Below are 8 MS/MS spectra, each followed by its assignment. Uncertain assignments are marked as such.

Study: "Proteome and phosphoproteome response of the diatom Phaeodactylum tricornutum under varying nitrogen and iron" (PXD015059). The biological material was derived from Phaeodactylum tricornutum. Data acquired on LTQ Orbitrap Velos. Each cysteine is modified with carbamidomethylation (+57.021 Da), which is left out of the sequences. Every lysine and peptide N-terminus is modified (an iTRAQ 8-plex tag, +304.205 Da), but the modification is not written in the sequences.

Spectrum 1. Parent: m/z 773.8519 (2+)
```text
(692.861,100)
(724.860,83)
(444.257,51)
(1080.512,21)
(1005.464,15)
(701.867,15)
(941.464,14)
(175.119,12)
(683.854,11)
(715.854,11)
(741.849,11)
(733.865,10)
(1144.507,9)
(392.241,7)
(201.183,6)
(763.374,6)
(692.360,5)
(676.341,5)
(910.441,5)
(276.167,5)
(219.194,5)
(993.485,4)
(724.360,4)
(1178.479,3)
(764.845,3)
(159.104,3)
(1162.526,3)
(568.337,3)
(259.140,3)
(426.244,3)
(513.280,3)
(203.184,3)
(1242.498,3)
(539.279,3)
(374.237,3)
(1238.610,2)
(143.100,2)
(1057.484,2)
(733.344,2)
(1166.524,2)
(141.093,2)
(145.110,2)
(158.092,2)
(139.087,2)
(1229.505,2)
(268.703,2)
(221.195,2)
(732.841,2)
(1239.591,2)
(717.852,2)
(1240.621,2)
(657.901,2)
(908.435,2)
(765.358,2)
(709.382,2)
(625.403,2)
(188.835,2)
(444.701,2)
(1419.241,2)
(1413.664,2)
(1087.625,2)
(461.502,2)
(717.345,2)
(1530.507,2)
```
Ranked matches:
* SM[+15.9949]FSYS[+79.9663]PATR 0.99
PTMs: oxidation on M2 and phosphorylation on S6
Molecular formula: C57[13C]7H100N16[15N]O23PS
Precursor neutral mass: 1545.689 Da
Annotation: 175.12 -> y(1), 276.17 -> y(2), 444.26 -> y(4), 392.24 -> b(1), 539.28 -> b(2), 158.09 -> y(1)-NH3, 259.14 -> y(2)-NH3, 426.24 -> y(4)-H2O, 513.28 -> y(5)-H3PO4, 676.34 -> y(6)-H3PO4, 763.37 -> y(7)-H3PO4, 910.44 -> y(8)-H3PO4, 1057.48 -> y(9)-H3PO4, 709.38 -> b(4)-CH4SO, 1005.46 -> b(6)-H3PO4, 724.86 -> p-H3PO4^2, 741.85 -> p-CH4SO^2, 764.85 -> p-H2O^2, 765.36 -> p-H2O^2 13C

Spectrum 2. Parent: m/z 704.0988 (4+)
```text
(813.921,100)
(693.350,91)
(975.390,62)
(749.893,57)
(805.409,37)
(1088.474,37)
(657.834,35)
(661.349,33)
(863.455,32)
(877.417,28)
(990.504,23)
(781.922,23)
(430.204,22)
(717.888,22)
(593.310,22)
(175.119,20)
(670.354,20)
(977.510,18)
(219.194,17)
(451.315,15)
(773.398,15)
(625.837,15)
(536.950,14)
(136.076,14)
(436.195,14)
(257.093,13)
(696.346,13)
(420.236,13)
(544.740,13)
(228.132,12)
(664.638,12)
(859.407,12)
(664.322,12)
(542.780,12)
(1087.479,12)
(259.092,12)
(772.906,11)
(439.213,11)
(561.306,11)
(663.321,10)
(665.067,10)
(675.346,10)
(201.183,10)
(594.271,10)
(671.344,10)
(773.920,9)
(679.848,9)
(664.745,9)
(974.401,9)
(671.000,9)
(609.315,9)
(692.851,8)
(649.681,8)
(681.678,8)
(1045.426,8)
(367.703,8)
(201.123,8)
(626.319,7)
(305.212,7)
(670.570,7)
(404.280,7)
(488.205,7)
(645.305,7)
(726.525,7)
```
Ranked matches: unknown
Precursor neutral mass: 2812.366 Da

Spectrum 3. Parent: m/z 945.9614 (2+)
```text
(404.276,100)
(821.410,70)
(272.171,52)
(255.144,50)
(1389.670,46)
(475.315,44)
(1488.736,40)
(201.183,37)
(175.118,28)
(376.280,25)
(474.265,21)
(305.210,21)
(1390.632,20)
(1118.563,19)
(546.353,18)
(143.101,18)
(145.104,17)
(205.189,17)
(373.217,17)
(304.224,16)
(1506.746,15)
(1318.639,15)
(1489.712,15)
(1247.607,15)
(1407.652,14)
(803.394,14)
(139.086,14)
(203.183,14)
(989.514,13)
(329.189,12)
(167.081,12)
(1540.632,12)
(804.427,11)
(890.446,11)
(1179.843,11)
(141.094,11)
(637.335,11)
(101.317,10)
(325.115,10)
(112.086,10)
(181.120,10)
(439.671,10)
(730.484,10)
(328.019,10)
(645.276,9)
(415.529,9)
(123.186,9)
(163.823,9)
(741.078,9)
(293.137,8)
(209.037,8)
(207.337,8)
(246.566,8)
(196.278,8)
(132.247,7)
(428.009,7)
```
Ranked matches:
* VAAEEVS[+79.9663]PSYTTPR 0.98
PTMs: phosphorylation on S7
Molecular formula: C72[13C]7H128N20[15N]O30P
Precursor neutral mass: 1889.908 Da
Annotation: 175.12 -> y(1), 272.17 -> y(2), 373.22 -> y(3), 474.27 -> y(4), 821.41 -> y(7), 404.28 -> b(1), 475.32 -> b(2), 546.35 -> b(3), 804.43 -> b(5), 255.14 -> y(2)-NH3, 803.39 -> y(7)-H2O, 1389.67 -> y(13)-H3PO4, 376.28 -> a(1), 112.09 -> R-NH3 immonium, 305.21 -> intact tag

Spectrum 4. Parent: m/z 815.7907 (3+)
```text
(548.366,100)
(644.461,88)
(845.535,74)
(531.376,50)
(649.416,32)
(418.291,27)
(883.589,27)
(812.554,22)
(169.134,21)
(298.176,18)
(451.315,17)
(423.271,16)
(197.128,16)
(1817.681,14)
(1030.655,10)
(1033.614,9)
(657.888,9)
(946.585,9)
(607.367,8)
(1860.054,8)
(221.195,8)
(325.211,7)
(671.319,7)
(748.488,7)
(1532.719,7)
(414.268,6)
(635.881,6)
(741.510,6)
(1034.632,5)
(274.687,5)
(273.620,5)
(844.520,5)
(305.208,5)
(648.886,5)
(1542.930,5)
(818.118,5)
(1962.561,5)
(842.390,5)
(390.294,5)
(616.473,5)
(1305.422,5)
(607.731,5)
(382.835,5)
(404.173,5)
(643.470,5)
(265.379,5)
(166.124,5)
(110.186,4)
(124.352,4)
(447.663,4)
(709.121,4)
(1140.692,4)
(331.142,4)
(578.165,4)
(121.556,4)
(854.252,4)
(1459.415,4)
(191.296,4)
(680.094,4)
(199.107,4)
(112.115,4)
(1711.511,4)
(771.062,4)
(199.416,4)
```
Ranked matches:
* IIIPAAFS[+79.9663]NTSTPVTPK 0.90
* IIIPAAFSNT[+79.9663]STPVTPK 0.10
Localization is not certain.
PTMs: phosphorylation on S8
Molecular formula: C95[13C]14H182N25[15N]2O33P
Precursor neutral mass: 2444.350 Da
Annotation, assuming the first: 451.32 -> y(1), 548.37 -> y(2), 274.69 -> y(2)^2, 649.42 -> y(3), 325.21 -> y(3)^2, 748.49 -> y(4), 845.54 -> y(5), 423.27 -> y(5)^2, 946.59 -> y(6), 1033.61 -> y(7), 418.29 -> b(1), 531.38 -> b(2), 644.46 -> b(3), 741.51 -> b(4), 812.55 -> b(5), 883.59 -> b(6), 1030.66 -> b(7), 414.27 -> y(5)-H2O^2, 390.29 -> a(1), 616.47 -> a(3), 169.13 -> int(PV-CO), 197.13 -> int(PV), 199.11 -> int(TP), 298.18 -> int(TPV), 404.17 -> int(NTST), 305.21 -> intact tag, 1034.63 -> y(7) 13C

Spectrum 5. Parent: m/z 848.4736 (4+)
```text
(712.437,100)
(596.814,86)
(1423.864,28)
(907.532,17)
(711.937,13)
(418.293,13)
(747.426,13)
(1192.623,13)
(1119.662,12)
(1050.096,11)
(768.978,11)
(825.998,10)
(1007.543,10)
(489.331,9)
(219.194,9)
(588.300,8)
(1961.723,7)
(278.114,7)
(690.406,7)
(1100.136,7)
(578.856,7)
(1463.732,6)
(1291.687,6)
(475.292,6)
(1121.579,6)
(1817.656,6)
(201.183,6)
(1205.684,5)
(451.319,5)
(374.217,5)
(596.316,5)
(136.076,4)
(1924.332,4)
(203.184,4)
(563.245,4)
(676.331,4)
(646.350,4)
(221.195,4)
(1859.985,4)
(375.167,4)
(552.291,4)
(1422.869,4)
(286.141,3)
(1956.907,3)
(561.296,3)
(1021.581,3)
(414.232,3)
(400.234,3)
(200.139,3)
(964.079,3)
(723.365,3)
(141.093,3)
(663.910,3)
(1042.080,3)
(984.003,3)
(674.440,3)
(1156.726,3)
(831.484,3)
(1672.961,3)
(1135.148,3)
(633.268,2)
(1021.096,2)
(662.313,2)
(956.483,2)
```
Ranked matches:
* IASNGPYNAVGDLYNIPGLSGKEK isolated at M+1 0.99
PTMs: only the fixed ones
Molecular formula: C131[13C]21H245N38[15N]3O45
Precursor neutral mass: 3389.865 Da (M+1 peak)
Annotation: 451.32 -> y(1), 578.86 -> y(5)^2, 663.91 -> y(7)^2, 1423.86 -> y(8), 712.44 -> y(8)^2, 475.29 -> y(8)^3, 768.98 -> y(9)^2, 826.00 -> y(10)^2, 907.53 -> y(11)^2, 964.08 -> y(12)^2, 1021.58 -> y(13)^2, 1050.10 -> y(14)^2, 1135.15 -> y(16)^2, 418.29 -> b(1), 489.33 -> b(2), 690.41 -> b(4), 747.43 -> b(5), 1007.54 -> b(7), 1121.58 -> b(8), 1192.62 -> b(9), 1291.69 -> b(10), 1463.73 -> b(12), 278.11 -> int(YN), 286.14 -> int(GDL), 375.17 -> int(PYN), 136.08 -> Y immonium

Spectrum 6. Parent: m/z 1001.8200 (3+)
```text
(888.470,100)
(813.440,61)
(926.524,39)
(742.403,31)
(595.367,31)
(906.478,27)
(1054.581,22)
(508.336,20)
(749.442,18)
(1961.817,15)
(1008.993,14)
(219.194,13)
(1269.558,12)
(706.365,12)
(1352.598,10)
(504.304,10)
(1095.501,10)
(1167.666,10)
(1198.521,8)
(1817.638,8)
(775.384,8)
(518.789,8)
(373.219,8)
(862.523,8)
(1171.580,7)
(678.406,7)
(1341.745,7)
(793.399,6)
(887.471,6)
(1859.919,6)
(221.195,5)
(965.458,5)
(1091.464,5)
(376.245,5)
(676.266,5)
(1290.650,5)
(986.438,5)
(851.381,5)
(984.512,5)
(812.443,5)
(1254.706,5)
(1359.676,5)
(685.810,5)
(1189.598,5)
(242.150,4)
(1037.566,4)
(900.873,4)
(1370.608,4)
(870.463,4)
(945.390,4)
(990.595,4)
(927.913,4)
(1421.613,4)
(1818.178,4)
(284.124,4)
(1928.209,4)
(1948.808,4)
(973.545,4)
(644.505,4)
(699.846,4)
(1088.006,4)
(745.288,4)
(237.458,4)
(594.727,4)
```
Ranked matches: no confident match
Precursor neutral mass: 3002.438 Da

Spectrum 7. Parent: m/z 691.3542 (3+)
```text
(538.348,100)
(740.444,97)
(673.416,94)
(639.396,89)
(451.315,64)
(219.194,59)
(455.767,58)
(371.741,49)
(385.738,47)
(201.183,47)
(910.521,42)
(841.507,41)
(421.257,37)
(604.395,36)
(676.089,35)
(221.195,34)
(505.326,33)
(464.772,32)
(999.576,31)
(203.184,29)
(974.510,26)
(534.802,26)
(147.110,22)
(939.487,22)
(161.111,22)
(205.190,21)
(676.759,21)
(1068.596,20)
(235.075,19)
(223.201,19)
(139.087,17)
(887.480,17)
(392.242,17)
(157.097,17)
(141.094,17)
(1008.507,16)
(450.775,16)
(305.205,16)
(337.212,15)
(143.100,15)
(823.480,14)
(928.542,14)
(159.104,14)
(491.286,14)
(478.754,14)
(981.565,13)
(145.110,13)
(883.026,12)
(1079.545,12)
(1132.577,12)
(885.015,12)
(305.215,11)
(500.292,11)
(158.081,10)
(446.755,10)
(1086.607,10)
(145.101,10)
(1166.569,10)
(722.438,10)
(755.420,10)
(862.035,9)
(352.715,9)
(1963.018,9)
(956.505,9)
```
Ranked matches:
* SIVS[+79.9663]PASASM[+15.9949]TTSK isolated at M+1 0.99
PTMs: phosphorylation on S4 and oxidation on M10
Molecular formula: C70[13C]14H148N21[15N]2O32PS
Precursor neutral mass: 2071.041 Da (M+1 peak)
Annotation: 451.32 -> y(1), 538.35 -> y(2), 639.40 -> y(3), 740.44 -> y(4), 887.48 -> y(5), 974.51 -> y(6), 1132.58 -> y(8), 392.24 -> b(1), 505.33 -> b(2), 604.40 -> b(3), 939.49 -> b(6), 722.44 -> y(4)-H2O, 823.48 -> y(5)-CH4SO, 910.52 -> y(6)-CH4SO, 956.51 -> y(6)-H2O, 478.75 -> y(6)-H2O^2, 673.42 -> b(4)-H3PO4, 841.51 -> b(6)-H3PO4, 928.54 -> b(7)-H3PO4, 1008.51 -> b(7)-H2O, 999.58 -> b(8)-H3PO4, 1079.55 -> b(8)-H2O, 1086.61 -> b(9)-H3PO4, 1166.57 -> b(9)-H2O, 235.08 -> int(SM[+15.9949]), 305.22 -> intact tag

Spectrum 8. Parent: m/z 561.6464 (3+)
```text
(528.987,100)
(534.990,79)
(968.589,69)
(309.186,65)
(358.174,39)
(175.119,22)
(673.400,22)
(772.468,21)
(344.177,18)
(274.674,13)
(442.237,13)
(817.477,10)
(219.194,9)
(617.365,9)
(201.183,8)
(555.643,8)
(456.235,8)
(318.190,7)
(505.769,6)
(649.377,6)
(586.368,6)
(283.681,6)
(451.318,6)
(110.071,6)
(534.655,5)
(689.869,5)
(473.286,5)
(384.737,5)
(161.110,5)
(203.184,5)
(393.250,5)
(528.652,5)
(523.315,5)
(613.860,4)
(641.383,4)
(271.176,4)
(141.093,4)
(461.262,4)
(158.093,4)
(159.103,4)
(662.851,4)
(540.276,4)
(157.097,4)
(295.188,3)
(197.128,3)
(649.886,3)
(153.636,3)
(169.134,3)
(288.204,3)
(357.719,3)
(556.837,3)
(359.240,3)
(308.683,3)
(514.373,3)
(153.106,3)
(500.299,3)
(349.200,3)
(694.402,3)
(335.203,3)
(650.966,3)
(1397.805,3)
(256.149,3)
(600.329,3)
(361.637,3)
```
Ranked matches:
* SRS[+79.9663]PVVSLNAIR 0.98
PTMs: phosphorylation on S3
Molecular formula: C62[13C]7H124N22[15N]O23P
Precursor neutral mass: 1681.917 Da
Annotation: 175.12 -> y(1), 288.20 -> y(2), 359.24 -> y(3), 473.29 -> y(4), 586.37 -> y(5), 673.40 -> y(6), 772.47 -> y(7), 968.59 -> y(9), 274.67 -> b(2)^2, 358.17 -> b(3)^2, 456.24 -> b(5)^2, 505.77 -> b(6)^2, 662.85 -> b(9)^2, 158.09 -> y(1)-NH3, 271.18 -> y(2)-NH3, 617.37 -> b(3)-H3PO4, 309.19 -> b(3)-H3PO4^2, 357.72 -> b(4)-H3PO4^2, 500.30 -> b(7)-H3PO4^2, 540.28 -> b(7)-H2O^2, 556.84 -> b(8)-H3PO4^2, 613.86 -> b(9)-H3PO4^2, 649.38 -> b(10)-H3PO4^2, 528.99 -> p-H3PO4^3, 555.64 -> p-H2O^3, 169.13 -> int(PV-CO), 197.13 -> int(PV), 649.89 -> b(10)-H3PO4^2 13C